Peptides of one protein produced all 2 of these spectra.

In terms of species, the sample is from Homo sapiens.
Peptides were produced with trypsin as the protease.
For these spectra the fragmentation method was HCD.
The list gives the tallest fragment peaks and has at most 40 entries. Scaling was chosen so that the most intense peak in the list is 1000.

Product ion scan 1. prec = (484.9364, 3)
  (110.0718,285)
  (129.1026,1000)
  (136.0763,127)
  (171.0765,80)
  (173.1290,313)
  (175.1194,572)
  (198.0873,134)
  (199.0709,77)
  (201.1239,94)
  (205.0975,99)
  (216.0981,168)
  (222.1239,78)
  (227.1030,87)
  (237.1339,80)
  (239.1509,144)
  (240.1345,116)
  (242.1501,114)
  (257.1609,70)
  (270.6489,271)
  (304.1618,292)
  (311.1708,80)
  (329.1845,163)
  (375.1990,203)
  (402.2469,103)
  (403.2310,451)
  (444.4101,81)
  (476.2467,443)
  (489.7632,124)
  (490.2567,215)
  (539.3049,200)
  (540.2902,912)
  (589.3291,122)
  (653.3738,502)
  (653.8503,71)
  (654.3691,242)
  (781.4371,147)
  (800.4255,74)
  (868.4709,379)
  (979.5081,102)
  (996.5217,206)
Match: KQSLQSQIHVQ(+0.98)R
P(correct): 99%
Identified fragments: 540.2902 = y4, 175.1194 = y1, 653.3738 = y5, 403.2310 = y3, 868.4709 = y7, 173.1290 = int SL-CO, 304.1618 = y2, 110.0718 = imm(H), 270.6489 = y4++, 490.2567 = y8-NH3++, 996.5217 = y8, 216.0981 = int QS, 329.1845 = int QSL, 781.4371 = y6, 239.1509 = b2-H2O, 198.0873 = int QS-H2O, 489.7632 = y8-H2O++, 240.1345 = b2-NH3, 242.1501 = int LQ, 979.5081 = y8-NH3, 201.1239 = int SL, 311.1708 = int QSL-H2O, 237.1339 = int HV, 800.4255 = b7, 653.8503 = y11-H2O++, 257.1609 = b2

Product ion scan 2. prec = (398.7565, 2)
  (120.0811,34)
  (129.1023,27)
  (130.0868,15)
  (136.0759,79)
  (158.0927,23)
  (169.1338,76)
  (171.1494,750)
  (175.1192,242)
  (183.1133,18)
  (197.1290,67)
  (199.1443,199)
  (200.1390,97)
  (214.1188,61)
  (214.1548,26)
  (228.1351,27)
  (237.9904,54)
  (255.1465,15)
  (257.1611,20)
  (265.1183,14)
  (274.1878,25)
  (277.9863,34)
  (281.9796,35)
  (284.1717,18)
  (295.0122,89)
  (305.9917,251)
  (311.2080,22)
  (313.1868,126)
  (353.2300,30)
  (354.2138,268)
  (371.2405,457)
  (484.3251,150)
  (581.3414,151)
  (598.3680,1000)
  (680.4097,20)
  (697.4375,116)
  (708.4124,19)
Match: VVNIPVR
P(correct): 99%
Identified fragments: 598.3680 = y5, 171.1494 = a2, 371.2405 = y3, 354.2138 = y3-NH3, 175.1192 = y1, 199.1443 = b2, 581.3414 = y5-NH3, 484.3251 = y4, 313.1868 = b3, 697.4375 = y6, 200.1390 = int NI-CO, 169.1338 = int PV-CO, 197.1290 = int PV, 214.1188 = int VN, 353.2300 = y3-H2O, 228.1351 = int NI, 274.1878 = y2, 158.0927 = y1-NH3, 257.1611 = y2-NH3, 680.4097 = y6-NH3

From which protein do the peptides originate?
Fc receptor-like protein 2 (FCRL2, Q96LA5).

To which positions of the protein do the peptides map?
KQSLQSQIHVQR (188-199), VVNIPVR (288-294).

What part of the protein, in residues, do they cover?
4%, that is 19 of 508 residues.